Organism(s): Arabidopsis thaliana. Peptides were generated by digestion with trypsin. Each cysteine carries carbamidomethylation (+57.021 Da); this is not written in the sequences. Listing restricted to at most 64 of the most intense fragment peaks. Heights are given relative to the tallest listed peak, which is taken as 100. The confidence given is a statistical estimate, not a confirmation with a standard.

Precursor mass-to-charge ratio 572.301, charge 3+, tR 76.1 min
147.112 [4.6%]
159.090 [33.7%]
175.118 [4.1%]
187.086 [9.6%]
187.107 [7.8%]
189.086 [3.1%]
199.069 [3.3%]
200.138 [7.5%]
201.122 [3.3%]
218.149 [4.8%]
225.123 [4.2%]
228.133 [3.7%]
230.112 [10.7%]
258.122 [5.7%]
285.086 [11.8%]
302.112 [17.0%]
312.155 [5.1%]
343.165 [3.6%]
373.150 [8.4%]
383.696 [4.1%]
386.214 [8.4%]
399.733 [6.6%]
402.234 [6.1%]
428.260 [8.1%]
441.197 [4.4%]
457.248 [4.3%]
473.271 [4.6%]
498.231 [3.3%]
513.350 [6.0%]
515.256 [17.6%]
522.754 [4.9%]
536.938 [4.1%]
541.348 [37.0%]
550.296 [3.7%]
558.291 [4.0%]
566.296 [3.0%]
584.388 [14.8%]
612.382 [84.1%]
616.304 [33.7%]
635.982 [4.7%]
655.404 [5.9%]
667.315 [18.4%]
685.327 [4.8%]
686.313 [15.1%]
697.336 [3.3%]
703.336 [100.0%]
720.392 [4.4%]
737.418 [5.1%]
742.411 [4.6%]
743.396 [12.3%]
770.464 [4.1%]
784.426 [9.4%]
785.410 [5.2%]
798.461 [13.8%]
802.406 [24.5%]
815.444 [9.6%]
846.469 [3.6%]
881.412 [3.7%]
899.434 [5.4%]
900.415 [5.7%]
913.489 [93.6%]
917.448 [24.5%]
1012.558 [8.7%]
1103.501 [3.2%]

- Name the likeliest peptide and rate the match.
  RGTLLAWDVSTERPN
Confidence in the match: 99%
Also possible: nothing close

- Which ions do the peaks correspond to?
  immonium W 159.090
int VS 187.107
int ST 189.086
y2 230.112
int AW 258.122
int WD 302.112
y6-18(2+) 343.165
int AWD 373.150
y3 386.214
b7(2+) 399.733
b4 428.260
b8(2+) 457.248
y4-17 498.231
a5 513.350
y4 515.256
b5 541.348
b10(2+) 550.296
p-18(3+) 566.296
a6 584.388
b6 612.382
y5 616.304
y6-18 685.327
y6-17 686.313
y6 703.336
b13(2+) 743.396
a7 770.464
b7 798.461
y7 802.406
y8-17 900.415
b8 913.489
b9 1012.558
y9 1103.501

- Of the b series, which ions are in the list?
  b4, b5, b6, b7, b8, b9, b10 and b13.

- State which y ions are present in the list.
  y2, y3, y4, y5, y6, y7 and y9.

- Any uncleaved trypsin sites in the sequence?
  1 in total, after R1.

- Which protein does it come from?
  Transducin/WD40 repeat-like superfamily protein (TWD40-1, F4J0P2), residues 223 to 237 (not unique: other genes encoding it, 5).